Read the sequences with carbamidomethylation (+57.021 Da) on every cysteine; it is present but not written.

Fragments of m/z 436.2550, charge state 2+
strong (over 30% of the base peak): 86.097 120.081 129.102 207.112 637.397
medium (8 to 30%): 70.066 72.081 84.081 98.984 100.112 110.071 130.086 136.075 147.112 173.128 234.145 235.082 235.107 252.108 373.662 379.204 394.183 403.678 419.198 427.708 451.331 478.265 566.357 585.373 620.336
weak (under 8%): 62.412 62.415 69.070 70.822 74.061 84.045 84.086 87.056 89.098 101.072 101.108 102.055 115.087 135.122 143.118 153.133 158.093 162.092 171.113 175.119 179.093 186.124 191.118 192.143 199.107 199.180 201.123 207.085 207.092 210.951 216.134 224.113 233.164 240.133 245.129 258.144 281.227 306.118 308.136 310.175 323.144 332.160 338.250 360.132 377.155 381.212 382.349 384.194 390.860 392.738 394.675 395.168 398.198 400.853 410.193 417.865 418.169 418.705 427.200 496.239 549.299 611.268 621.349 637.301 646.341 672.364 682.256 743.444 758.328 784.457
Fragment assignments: y1 +K = 147.112; y2 +Y = 310.175; y5 +KAK = 637.397; y6^2 +F = 392.738; b2 +SF = 235.107; y1-H2O = 129.102; y1-NH3 = 130.086; a2 = 207.112; Imm-K-NH3 = 84.081; Imm-K = 101.108; Imm-F = 120.081; Imm-Y = 136.075
Proposed sequence: SFKAKYK, probability 0.80; alternatively another sequence or form, probability 0.20
Probable co-eluting peptide: NHAAPFSK (2+, m/z 436.23): y2 = 234.145; b2 = 252.108; b3 = 323.144; y3 = 381.212; b4 = 394.183; y4 = 478.265; y5 = 549.299; y6 = 620.336

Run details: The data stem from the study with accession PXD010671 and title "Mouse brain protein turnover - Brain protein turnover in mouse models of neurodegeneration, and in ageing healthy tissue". In terms of species, the sample is from Mus musculus. The sample: medium: heavy lysine (13C6-lysine) diet. The sample was digested using trypsin. MS2 spectra: HCD, acquired on Q Exactive.